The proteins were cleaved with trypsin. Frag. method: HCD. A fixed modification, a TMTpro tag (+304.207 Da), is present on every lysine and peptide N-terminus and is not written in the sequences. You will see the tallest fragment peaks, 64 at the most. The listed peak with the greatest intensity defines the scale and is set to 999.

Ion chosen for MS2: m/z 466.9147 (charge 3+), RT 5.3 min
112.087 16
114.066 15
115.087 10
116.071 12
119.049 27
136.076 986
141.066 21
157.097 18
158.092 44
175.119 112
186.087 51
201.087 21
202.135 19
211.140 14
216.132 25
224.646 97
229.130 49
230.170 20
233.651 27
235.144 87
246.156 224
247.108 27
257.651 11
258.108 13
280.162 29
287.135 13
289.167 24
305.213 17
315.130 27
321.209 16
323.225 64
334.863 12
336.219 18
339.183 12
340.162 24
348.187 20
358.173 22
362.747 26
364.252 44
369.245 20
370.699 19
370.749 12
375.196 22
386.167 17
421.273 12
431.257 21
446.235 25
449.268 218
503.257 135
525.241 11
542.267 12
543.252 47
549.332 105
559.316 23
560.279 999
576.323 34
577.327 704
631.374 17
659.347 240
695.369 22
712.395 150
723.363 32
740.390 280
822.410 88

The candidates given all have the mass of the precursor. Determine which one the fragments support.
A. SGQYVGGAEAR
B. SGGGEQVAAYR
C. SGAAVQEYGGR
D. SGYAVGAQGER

The answer is A. b and y ions with a match: 11 for A, 2 for B, 3 for C and 3 for D.

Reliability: firm, 99%
Interpreted peaks:
| m/z | ion |
|---|---|
| 560.279 | y6 |
| 136.076 | Y immonium |
| 577.327 | b3 |
| 740.390 | b4 |
| 659.347 | y7 |
| 246.156 | y2 |
| 449.268 | b2 |
| 712.395 | a4 |
| 503.257 | y5 |
| 175.119 | y1 |
| 549.332 | a3 |
| 822.410 | y8 |
| 186.087 | int(GQ) |
| 229.130 | y2-NH3 |
| 543.252 | y6-NH3 |
| 158.092 | y1-NH3 |
| 364.252 | a1 |
| 723.363 | b4-NH3 |
| 315.130 | int(GGAE) |
| 446.235 | y4 |
| 559.316 | b3-H2O |
| 375.196 | y3 |
| 358.173 | y3-NH3 |
| 431.257 | b2-H2O |
| 201.087 | int(AE) |
| 157.097 | int(VG) |
| 305.213 | whole tag |
| 112.087 | R-NH3 immonium |
| 258.108 | int(GAE) |
| 421.273 | a2 |
| 542.267 | y6-H2O |